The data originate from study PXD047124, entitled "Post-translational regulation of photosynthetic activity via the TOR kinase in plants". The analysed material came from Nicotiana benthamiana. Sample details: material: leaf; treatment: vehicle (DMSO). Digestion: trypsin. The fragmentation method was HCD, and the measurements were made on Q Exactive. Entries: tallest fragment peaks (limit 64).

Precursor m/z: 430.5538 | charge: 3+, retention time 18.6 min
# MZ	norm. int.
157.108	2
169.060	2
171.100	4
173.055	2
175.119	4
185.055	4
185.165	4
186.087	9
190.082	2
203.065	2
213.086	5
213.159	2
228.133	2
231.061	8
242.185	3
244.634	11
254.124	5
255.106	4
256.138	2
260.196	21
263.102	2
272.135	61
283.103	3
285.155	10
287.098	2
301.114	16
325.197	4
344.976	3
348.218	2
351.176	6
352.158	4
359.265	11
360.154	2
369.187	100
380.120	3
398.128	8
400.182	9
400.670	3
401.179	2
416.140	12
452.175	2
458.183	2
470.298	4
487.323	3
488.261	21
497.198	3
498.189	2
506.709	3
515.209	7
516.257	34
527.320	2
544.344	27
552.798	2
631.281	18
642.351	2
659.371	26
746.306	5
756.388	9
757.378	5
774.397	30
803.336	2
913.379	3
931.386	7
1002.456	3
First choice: RDPFDDGQVIK
Conf.: confident, 99%
Modifications: none | Molecular formula: C56H88N16O19 | Calculated monoisotopic mass: 1288.6412 Da | Matched intensity: 85% | Neutral mass: 1288.640 Da
Peak labels:
369.187: b3
272.135: b2
516.257: b4
774.397: y7
544.344: y5
659.371: y6
488.261: a4
260.196: y2
631.281: b5
301.114: internal DGQ
416.140: internal DDGQ
359.265: y3
285.155: internal GQV
186.087: internal GQ
400.182: internal DGQV
756.388: y7-H2O
231.061: internal DD
931.386: b8
351.176: b3-H2O
746.306: b6
254.124: b2-H2O
757.378: y7-NH3
213.086: internal DP
255.106: b2-NH3
470.298: y4-NH3
352.158: b3-NH3
185.165: internal VI-CO
487.323: y4
242.185: y2-H2O
913.379: b8-H2O
360.154: internal DPF
803.336: b7
173.055: internal DG
203.065: internal DD-CO
527.320: y5-NH3
263.102: internal FD
642.351: y6-NH3
213.159: internal VI
228.133: internal QV